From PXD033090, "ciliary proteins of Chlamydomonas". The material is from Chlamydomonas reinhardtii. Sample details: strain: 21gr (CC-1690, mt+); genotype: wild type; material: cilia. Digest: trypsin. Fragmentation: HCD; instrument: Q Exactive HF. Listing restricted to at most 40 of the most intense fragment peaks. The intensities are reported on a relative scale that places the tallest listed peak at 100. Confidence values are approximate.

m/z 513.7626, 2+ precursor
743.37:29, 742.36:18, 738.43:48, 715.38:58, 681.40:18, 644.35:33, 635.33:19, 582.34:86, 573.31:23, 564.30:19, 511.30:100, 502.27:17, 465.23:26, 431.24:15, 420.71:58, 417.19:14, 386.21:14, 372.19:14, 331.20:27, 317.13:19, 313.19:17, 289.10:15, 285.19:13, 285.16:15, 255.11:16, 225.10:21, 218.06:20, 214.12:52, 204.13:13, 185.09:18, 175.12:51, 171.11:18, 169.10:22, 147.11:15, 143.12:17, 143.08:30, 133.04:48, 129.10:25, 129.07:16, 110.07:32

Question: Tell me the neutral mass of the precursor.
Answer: The calculation (m/z − 1.00728) × 2 returns 1025.511 Da.

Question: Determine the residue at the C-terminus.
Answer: Arginine, i.e. R.

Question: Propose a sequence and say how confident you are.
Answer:
1. AGC[Carbamidomethyl]GVAPPAAR 0.99

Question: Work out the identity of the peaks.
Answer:
- y5, 511.30
- y6, 582.34
- y1, 175.12
- imm(C(cam)), 133.04
- y8, 738.43
- int. C[Carbamidomethyl]GV, 317.13
- y7, 681.40
- b2, 129.07
- b3, 289.10

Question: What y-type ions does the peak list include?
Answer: y1, y5, y6, y7 and y8.

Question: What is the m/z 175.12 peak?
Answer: The signal at m/z 175.12 is annotated y1: the last residue (R), charge 1+.

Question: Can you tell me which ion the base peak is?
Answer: m/z 511.30, ion y5, the last 5 residues (PPAAR), charge 1+.

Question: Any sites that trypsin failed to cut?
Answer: No.